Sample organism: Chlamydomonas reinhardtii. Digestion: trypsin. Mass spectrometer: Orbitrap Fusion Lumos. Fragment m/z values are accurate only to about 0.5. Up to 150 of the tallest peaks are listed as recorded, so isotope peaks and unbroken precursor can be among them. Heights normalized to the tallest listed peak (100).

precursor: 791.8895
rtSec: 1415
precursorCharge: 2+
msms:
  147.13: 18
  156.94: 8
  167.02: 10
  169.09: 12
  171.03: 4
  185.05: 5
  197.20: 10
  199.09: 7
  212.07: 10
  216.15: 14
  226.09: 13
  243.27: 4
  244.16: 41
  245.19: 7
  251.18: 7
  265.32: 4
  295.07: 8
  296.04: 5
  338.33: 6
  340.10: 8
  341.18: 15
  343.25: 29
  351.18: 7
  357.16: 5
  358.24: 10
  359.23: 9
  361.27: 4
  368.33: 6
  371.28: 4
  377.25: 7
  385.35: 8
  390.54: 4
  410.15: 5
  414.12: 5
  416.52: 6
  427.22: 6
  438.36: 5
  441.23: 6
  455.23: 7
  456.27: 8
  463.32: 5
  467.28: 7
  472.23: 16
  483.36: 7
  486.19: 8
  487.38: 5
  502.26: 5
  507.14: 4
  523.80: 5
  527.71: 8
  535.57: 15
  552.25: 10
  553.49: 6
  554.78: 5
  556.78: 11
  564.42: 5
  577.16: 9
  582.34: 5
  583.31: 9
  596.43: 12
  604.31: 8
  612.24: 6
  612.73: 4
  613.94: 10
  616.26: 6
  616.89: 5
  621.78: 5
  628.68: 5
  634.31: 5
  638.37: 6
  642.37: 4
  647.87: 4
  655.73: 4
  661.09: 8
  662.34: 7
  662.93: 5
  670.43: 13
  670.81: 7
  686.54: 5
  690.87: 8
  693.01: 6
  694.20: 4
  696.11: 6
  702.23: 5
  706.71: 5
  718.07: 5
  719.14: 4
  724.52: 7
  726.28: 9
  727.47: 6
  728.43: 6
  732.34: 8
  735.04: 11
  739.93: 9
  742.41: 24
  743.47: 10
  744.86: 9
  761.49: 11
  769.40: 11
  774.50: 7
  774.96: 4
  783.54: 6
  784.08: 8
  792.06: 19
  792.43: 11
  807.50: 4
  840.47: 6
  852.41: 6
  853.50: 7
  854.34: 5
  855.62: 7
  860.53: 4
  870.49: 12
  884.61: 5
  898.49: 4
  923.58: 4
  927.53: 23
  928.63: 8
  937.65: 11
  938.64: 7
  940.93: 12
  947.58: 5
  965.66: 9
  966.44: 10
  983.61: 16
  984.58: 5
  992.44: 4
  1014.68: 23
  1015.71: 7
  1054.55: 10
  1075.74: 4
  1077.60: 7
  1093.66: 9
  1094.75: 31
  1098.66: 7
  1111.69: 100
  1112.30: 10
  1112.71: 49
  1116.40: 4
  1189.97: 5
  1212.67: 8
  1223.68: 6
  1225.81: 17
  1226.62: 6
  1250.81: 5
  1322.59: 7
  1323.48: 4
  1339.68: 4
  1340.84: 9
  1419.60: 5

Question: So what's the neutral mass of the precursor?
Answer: Neutral mass: 1581.764 Da; formula: (m/z − 1.00728) × 2.

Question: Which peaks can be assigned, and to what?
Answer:
147.13: y1 +K
343.25: y3 +PV
742.41: y6 +GRW
870.49: y7 +Q
927.53: y8 +G
1014.68: y9 +S
1111.69: y10 +P
1225.81: y11 +N
1339.68: y12 +N
670.43: y12(2+)
735.04: y13(2+) +E
244.16: b2 +NE
358.24: b3 +N
472.23: b4 +N
898.49: b9
1054.55: b10 +R
853.50: y7-NH3
1093.66: y10-H2O
226.09: b2-H2O
340.10: b3-H2O
341.18: b3-NH3
455.23: b4-NH3
552.25: b5-NH3
638.37: b6-H2O
216.15: a2
743.47: y6 M+1
854.34: y7-NH3 M+1
928.63: y8 M+1
1015.71: y9 M+1
1226.62: y11 M+1

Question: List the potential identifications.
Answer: NENNPSGQGRWPVK (very high, 99%)

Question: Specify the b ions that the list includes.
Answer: b2, b3, b4, b9 and b10.

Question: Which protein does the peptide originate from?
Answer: Uncharacterized protein (CHLRE_13g568900v5, A8HS59), residues 75 to 88.

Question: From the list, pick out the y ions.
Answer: y1, y3, y6, y7, y8, y9, y10, y11, y12 and y13.